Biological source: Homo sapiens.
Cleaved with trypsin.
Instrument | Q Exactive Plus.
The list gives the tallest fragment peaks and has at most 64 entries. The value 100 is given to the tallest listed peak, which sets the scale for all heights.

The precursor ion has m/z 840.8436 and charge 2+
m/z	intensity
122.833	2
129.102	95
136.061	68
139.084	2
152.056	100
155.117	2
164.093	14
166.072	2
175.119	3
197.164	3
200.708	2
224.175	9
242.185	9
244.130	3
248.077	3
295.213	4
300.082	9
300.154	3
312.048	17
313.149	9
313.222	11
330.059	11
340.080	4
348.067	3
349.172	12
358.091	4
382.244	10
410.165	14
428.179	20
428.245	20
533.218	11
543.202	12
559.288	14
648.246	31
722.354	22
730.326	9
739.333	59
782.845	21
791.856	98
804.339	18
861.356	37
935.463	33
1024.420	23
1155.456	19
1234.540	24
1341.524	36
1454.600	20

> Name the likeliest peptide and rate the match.
KLADMYGGVDS(ph)DKDS
ID confidence: almost certain, 99%

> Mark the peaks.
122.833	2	unknown
129.102	95	unknown
136.061	68	unknown
139.084	2	unknown
152.056	100	unknown
155.117	2	unknown
164.093	14	unknown
166.072	2	unknown
175.119	3	unknown
197.164	3	unknown
200.708	2	unknown
224.175	9	b2-H2O
242.185	9	b2
244.130	3	int DK
248.077	3	unknown
295.213	4	b3-H2O
300.082	9	unknown
300.154	3	int LAD
312.048	17	unknown
313.149	9	unknown
313.222	11	b3
330.059	11	unknown
340.080	4	unknown
348.067	3	unknown
349.172	12	y3
358.091	4	unknown
382.244	10	unknown
410.165	14	unknown
428.179	20	unknown
428.245	20	b4
533.218	11	y5-H3PO4
543.202	12	unknown
559.288	14	b5
648.246	31	y6-H3PO4
722.354	22	b6
730.326	9	unknown
739.333	59	b14-H3PO4^2
782.845	21	unknown
791.856	98	prec-H3PO4^2
804.339	18	y8-H3PO4
861.356	37	y9-H3PO4
935.463	33	b9
1024.420	23	y10-H3PO4
1155.456	19	y11-H3PO4
1234.540	24	b12-H3PO4
1341.524	36	y13-H3PO4
1454.600	20	y14-H3PO4

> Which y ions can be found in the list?
y3.

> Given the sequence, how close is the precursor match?
Theoretical m/z 840.8448; mass error -1.4 ppm.